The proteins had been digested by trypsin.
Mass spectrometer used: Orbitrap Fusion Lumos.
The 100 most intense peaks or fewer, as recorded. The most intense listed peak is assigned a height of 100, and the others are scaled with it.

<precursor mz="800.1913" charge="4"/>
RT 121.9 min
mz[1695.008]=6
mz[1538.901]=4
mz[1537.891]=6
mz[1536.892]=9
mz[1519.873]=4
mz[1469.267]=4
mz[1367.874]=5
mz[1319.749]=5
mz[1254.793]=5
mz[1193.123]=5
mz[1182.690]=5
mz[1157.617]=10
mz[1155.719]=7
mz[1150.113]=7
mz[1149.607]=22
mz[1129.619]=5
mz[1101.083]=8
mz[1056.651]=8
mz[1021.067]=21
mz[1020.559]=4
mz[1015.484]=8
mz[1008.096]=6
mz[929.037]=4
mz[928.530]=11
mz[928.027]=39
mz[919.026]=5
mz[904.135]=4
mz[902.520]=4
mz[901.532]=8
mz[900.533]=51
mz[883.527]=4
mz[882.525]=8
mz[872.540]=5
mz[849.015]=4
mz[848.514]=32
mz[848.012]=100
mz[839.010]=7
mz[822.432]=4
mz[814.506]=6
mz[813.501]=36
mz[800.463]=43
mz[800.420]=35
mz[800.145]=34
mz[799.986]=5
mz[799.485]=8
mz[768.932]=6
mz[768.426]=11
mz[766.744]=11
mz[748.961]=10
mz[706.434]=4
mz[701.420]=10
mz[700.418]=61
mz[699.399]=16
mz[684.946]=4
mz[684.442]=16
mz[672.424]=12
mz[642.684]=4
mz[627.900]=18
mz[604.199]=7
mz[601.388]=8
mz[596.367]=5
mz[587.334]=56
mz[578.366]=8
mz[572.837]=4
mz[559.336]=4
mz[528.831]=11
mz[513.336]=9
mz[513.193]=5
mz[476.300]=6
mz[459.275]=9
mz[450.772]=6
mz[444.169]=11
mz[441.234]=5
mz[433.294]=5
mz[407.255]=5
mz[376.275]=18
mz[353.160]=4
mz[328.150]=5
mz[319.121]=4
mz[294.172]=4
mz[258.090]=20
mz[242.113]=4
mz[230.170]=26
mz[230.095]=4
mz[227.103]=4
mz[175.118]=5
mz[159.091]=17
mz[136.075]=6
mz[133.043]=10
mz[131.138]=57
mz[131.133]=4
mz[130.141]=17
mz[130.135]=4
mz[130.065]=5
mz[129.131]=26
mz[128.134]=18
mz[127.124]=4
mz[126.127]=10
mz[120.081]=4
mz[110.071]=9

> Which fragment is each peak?
ion	m/z
y1	376.28
y2	513.34
y4	699.40
y5	1056.65
y5^2	528.83
y6	1155.72
y6^2	578.37
y7	1254.79
y7^2	627.90
y8	1367.87
y8^2	684.44
y9^2	748.96
y11	1695.01
y11^2	848.01
y12^2	928.03
y13^2	1021.07
y14^2	1101.08
y15^2	1149.61
y15^3	766.74
y16^2	1193.12
b3	459.28
b4	587.33
b5	700.42
b6	813.50
b7	900.53
b9	1157.62
y11-H2O^2	839.01
y12-H2O^2	919.03
b7-H2O	882.53
a4	559.34
a5	672.42
a7	872.54
a9	1129.62
internal PC[Carbamidomethyl]-CO	230.10
internal PC[Carbamidomethyl]	258.09
internal PTE	328.15
internal PTEL	441.23
internal PC[Carbamidomethyl]W	444.17
internal PC[Carbamidomethyl]WC[Carbamidomethyl]	604.20
H immonium	110.07
C(cam) immonium	133.04
W immonium	159.09
cleaved tag	230.17
reporter ion	126.13
reporter ion	127.12
reporter ion	128.13
reporter ion	129.13
reporter ion	130.14
reporter ion	130.14
reporter ion	131.13
reporter ion	131.14
y8^2+i	684.95
b5+i	701.42
b6+i	814.51
y11^2+i	848.51
y11^2+2i	849.02
b7-H2O+i	883.53
b7+i	901.53
y12^2+i	928.53
y12^2+2i	929.04
y15^2+i	1150.11

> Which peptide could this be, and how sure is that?
[TMT6plex]-GTAQILSPC[Carbamidomethyl]WC[Carbamidomethyl]PTELVVK[TMT6plex]GEHK[TMT6plex]
Conf.: near certain, 99%

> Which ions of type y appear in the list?
y1, y2, y4, y5, y6, y7, y8, y9, y11, y12, y13, y14, y15 and y16.

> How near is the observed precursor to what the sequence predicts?
The mass error is +0.5 ppm, as the calculated m/z is 800.1909.